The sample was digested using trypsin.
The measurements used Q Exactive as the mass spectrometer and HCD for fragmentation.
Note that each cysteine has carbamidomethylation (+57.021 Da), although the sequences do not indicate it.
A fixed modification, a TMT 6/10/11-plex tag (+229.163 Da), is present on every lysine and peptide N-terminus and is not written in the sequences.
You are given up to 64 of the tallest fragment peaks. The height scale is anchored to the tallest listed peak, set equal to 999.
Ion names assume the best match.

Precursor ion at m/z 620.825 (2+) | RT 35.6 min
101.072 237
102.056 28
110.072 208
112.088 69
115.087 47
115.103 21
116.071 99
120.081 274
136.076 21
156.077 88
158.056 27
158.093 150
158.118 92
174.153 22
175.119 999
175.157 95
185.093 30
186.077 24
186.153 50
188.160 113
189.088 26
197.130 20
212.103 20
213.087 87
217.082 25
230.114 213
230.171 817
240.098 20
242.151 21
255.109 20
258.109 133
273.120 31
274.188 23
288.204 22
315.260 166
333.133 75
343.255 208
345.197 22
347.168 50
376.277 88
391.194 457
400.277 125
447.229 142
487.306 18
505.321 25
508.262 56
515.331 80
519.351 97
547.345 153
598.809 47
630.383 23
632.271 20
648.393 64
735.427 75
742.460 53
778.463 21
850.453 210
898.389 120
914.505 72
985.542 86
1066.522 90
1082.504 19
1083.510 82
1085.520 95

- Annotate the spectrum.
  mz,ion
175.12,y1 +R
391.19,y3 +TD
898.39,y8
343.26,b1 +L
400.28,b2 +G
547.35,b3 +F
648.39,b4 +T
735.43,b5 +S
850.45,b6 +D
1066.52,b8 +TD
158.09,y1-NH3
273.12,y2-NH3
630.38,b4-H2O
315.26,a1
519.35,a3
189.09,TS internal
217.08,DT internal
112.09,immonium R-NH3
120.08,immonium F
230.17,tag ion

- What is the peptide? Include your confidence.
  1. LGFTSDTDR (0.99)